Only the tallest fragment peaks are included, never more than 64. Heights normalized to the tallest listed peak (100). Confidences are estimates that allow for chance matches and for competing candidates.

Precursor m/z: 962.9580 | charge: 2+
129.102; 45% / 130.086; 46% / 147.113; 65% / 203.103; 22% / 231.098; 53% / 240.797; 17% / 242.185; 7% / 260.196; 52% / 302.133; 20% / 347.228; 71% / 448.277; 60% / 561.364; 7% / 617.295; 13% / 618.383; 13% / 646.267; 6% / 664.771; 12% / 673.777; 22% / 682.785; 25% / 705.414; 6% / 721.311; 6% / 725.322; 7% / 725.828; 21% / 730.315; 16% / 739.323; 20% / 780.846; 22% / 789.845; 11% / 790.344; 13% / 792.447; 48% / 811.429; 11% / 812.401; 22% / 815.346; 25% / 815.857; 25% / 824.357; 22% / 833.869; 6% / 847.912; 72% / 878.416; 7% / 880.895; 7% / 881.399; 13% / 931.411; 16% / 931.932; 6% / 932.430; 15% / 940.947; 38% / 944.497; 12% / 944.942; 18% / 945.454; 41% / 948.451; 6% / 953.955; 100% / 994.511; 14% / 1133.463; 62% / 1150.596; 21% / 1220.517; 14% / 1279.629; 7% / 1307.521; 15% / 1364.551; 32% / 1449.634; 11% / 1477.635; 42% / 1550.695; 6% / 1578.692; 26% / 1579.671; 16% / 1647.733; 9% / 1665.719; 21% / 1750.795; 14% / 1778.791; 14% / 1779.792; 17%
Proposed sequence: TEASQEERSDSSGLTSLK (prob. 99%)
Molecular formula: C76H129N23O35; Monoisotopic mass: 1923.9021 Da; Precursor error: -0.4 ppm; Share of listed intensity explained: 79%; Protein's organism: Homo sapiens; Measured neutral mass: 1923.901 Da; Order not fixed by the main ion series: T1-E2, S4-E6, S9-D10
Labelled peaks: 147.113 (y1 +K); 260.196 (y2 +L); 347.228 (y3 +S); 448.277 (y4 +T); 561.364 (y5 +L); 618.383 (y6 +G); 705.414 (y7 +S); 792.447 (y8 +S); 994.511 (y10 +SD); 1150.596 (y11 +R); 1279.629 (y12 +E); 812.401 (y15^2 +SQE); 847.912 (y16^2 +A); 231.098 (b2 +TE); 302.133 (b3 +A); 646.267 (b6 +SQE); 931.411 (b8 +ER); 1133.463 (b10 +SD); 1220.517 (b11 +S); 1307.521 (b12 +S); 1364.551 (b13 +G); 682.785 (b13^2); 1477.635 (b14 +L); 739.323 (b14^2); 1578.692 (b15 +T); 789.845 (b15^2); 1665.719 (b16 +S); 1778.791 (b17 +L); 129.102 (y1-18); 130.086 (y1-17); 242.185 (y2-18); 673.777 (b13-18^2); 730.315 (b14-18^2); 780.846 (b15-18^2); 1647.733 (b16-18); 824.357 (b16-18^2); 880.895 (b17-18^2); 881.399 (b17-17^2); 203.103 (a2); 1550.695 (a15); 953.955 (precursor-18^2); 790.344 (b15^2+i); 1779.792 (b17+i)

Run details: The sample comes from Homo sapiens. Experimental condition: method: Q Exactive, LC-MS/MS. For digestion, trypsin was used. Note that fragmentation was by HCD.